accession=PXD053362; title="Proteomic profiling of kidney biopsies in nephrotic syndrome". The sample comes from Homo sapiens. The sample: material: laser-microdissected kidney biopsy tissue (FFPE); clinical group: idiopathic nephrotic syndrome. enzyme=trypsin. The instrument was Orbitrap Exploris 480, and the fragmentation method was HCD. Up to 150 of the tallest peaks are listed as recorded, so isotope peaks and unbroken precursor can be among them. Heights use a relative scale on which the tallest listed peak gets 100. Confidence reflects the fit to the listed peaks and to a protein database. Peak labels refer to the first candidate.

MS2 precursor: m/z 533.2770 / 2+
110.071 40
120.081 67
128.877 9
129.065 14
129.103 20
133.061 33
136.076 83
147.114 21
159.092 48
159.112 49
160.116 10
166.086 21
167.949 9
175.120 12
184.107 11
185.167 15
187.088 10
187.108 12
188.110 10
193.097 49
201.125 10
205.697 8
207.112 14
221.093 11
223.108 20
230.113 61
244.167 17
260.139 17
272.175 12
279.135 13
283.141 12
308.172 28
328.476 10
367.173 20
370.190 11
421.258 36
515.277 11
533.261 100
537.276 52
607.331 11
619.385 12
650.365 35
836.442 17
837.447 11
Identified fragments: 110.071 is imm(H); 129.065 is b2; 133.061 is y1; 159.092 is imm(W); 230.113 is b3; 308.172 is int. AVH; 367.173 is y3; 421.258 is int. LAVH; 537.276 is y5; 650.365 is y6; 836.442 is b8; 837.447 is b8 iso1
Possible sequences:
1. AGTWLAVHPN | firm, 99%
Calculated mass: 1064.5403 Da | Mass error: -0.8 ppm | Bonds covered: 7 of 9 | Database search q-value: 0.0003 | Protein: Sushi domain-containing protein 2 (SUSD2, Q9UGT4) | Residues: 141-150 | Measured neutral mass: 1064.539 Da | Termini: one end was not made by the enzyme